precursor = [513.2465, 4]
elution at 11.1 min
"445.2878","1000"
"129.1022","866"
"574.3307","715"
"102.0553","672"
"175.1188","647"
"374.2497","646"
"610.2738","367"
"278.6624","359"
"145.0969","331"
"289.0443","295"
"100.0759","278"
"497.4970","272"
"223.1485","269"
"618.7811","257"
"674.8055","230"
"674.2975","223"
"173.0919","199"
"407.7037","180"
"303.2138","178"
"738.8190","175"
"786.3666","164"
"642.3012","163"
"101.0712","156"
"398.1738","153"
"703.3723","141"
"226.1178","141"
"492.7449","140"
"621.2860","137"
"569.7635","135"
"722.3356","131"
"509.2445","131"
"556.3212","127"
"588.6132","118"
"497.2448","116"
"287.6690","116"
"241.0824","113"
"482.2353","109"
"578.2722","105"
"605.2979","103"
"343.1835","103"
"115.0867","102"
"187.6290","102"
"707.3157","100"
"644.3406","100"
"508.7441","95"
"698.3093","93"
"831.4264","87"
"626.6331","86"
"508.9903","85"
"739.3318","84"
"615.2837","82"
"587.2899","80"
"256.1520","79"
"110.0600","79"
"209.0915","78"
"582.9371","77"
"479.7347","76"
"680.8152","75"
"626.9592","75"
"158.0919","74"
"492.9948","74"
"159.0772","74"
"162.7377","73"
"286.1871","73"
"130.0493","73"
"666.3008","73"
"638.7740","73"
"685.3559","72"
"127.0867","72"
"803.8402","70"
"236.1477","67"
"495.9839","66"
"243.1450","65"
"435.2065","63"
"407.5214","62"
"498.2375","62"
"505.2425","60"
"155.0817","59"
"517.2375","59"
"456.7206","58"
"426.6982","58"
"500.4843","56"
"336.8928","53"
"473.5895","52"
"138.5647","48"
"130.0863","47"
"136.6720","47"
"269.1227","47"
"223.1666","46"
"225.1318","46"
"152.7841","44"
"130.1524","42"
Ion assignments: 101.0712 = immonium Q; 102.0553 = immonium E; 145.0969 = a2; 155.0817 = b2-H2O; 158.0919 = y1-NH3; 173.0919 = b2; 175.1188 = y1; 187.6290 = y3++; 223.1485 = y4++; 243.1450 = internal-NK; 269.1227 = b3-H2O; 278.6624 = y5-H2O++; 286.1871 = y2-NH3; 287.6690 = y5++; 303.2138 = y2; 343.1835 = y6-H2O++; 374.2497 = y3; 407.7037 = y7-NH3++; 445.2878 = y4; 497.2448 = parent-CH4SO++++; 497.4970 = parent-CH4SO++++ isotope; 508.7441 = parent-H2O++++; 508.9903 = parent-NH3++++; 509.2445 = parent-NH3++++ isotope; 556.3212 = y5-H2O; 574.3307 = y5; 588.6132 = y14+++; 610.2738 = b10++; 626.6331 = y15+++; 674.2975 = b11++; 674.8055 = b11++ isotope; 680.8152 = y11++; 685.3559 = y6-H2O; 703.3723 = y6; 738.8190 = b12++; 831.4264 = y7
Peptide: ATNKQM[Oxidation]REEDQEEAAKR (confidence 0.99)
Modified residues: oxidation on M6 | Calculated monoisotopic mass: 2048.9545 Da | Precursor error: +1.2 ppm | Cleavages seen: 10 of 16 | From protein: Ribosome biogenesis regulatory protein homolog (RRS1, Q15050) | Residues: 287-303 | Taxon: Homo sapiens

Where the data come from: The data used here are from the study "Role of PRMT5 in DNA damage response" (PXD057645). The sample was taken from Homo sapiens. The proteins were cleaved with trypsin. Instrument: Orbitrap Exploris 240; fragmentation: HCD.